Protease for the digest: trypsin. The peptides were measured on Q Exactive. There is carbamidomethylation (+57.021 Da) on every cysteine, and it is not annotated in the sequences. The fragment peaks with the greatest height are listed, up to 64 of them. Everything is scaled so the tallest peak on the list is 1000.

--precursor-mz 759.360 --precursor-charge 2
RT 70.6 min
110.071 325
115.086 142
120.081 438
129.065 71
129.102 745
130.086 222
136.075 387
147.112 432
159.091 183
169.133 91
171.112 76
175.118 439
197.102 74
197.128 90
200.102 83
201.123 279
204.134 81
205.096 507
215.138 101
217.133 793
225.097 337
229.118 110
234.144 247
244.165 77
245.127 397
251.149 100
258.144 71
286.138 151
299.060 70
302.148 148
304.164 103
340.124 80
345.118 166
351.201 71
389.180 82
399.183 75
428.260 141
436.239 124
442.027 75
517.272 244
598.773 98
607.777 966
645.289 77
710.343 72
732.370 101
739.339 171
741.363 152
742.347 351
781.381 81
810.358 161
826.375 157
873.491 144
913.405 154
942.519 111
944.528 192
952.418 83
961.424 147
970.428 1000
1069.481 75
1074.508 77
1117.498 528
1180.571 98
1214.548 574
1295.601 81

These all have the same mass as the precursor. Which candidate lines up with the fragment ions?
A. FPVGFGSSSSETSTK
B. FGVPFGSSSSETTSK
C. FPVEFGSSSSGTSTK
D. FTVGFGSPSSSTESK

Best fit: B
The matched b and y ions number 8 for A, 12 for B, 3 for C and 2 for D.

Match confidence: 99%
Fragment annotation:
* 120.081 = Imm-F
* 129.102 = y1-H2O
* 130.086 = y1-NH3
* 147.112 = y1
* 169.133 = int(VP-CO)
* 197.128 = int(VP)
* 205.096 = b2
* 217.133 = int(PF-CO)
* 234.144 = y2
* 245.127 = int(PF)
* 302.148 = int(PFG)
* 304.164 = b3
* 389.180 = int(PFGS)
* 436.239 = y4
* 598.773 = y12-H2O(2+)
* 607.777 = y12(2+)
* 739.339 = y7
* 826.375 = y8
* 913.405 = y9
* 952.418 = y10-H2O
* 970.428 = y10
* 1117.498 = y11
* 1214.548 = y12
* 1295.601 = y13-H2O